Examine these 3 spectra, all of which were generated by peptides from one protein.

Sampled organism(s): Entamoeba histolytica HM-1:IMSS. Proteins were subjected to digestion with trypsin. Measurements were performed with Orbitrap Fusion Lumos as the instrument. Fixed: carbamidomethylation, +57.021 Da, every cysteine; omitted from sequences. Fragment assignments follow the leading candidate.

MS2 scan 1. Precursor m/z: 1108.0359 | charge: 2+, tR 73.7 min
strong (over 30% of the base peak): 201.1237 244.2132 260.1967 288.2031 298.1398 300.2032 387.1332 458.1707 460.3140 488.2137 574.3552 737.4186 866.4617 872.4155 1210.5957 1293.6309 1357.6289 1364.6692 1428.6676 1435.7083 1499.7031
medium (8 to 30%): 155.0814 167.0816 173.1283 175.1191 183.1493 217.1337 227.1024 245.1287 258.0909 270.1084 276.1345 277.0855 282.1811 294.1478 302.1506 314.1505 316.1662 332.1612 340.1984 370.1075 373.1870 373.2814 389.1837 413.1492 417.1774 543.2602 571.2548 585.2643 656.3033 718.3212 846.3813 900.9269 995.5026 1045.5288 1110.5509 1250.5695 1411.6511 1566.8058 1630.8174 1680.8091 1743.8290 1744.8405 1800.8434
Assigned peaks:
260.20	y2
373.28	y3
460.31	y4
574.36	y5
737.42	y6
866.46	y7
995.50	y8
1210.60	y10
1357.63	y11
1428.67	y12
1499.70	y13
1743.83	y15
872.42	y15²⁺
1800.84	y16
900.93	y16²⁺
201.12	b2
1293.63	y11-CH4SO
1364.67	y12-CH4SO
1411.65	y12-NH3
1435.71	y13-CH4SO
282.18	b3-H2O
173.13	a2
270.11	internal DGP
302.15	internal GPF
316.17	internal PFA
373.19	internal GPFA
417.18	internal DGPF
1744.84	y15 isotope
Interpretation: LSVDGPFAAM[Oxidation]TNEEYNSLLK
Conf.: 0.99
Next best: none

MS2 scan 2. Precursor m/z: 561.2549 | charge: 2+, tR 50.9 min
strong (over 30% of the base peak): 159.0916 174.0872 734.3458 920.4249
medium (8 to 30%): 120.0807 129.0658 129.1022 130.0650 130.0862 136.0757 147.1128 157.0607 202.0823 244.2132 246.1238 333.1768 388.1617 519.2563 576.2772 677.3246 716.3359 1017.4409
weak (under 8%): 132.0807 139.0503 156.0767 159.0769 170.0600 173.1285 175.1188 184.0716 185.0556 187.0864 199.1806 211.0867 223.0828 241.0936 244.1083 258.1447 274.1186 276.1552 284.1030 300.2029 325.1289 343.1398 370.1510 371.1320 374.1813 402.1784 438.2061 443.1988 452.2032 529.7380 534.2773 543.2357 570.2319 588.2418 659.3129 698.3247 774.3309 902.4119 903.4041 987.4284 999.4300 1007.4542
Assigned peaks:
147.11	y1
276.16	y2
333.18	y3
519.26	y4
576.28	y5
677.32	y6
734.35	y7
920.42	y8
1007.45	y9
202.08	b2
388.16	b3
129.10	y1-H2O
130.09	y1-NH3
258.14	y2-H2O
659.31	y6-H2O
716.34	y7-H2O
902.41	y8-H2O
903.40	y8-NH3
452.20	y8-NH3²⁺
184.07	b2-H2O
185.06	b2-NH3
370.15	b3-H2O
371.13	b3-NH3
174.09	a2
159.08	internal GT
244.11	internal WG
246.12	internal SW-CO
274.12	internal SW
402.18	internal WGTG
159.09	Imm-W
Interpretation: NSWGTGWGEK
Conf.: 0.99
Next best: none

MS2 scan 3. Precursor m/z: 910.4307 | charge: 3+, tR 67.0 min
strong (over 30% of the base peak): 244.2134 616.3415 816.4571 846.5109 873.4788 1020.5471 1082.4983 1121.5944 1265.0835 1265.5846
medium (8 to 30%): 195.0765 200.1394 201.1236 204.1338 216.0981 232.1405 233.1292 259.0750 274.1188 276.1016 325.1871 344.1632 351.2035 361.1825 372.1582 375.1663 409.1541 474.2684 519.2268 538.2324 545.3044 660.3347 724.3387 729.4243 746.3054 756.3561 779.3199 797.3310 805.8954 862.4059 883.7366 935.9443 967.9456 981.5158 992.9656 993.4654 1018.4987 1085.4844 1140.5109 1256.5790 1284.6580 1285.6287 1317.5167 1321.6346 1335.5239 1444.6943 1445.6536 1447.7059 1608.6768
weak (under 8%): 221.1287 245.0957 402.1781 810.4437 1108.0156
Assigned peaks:
232.14	y2
361.18	y3
474.27	y4
545.30	y5
616.34	y6
729.42	y7
816.46	y8
873.48	y9
1020.55	y10
1121.59	y11
1284.66	y12
1444.69	y13
1265.08	y23²⁺
201.12	b2
810.44	b7
981.52	b9
1608.68	b14
1256.58	y23-NH3²⁺
1265.58	y23²⁺ isotope
Interpretation: VTPIRDQGNCGSCYTFGSIAALEGR
Conf.: 0.99
Next best: none

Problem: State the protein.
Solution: Cysteine proteinase 1 (CP1, Q01957).

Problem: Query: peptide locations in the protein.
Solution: LSVDGPFAAMTNEEYNSLLK (57-76), VTPIRDQGNCGSCYTFGSIAALEGR (106-130), NSWGTGWGEK (279-288).

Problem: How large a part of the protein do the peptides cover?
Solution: Residue count: 55 covered of 315 total (17%).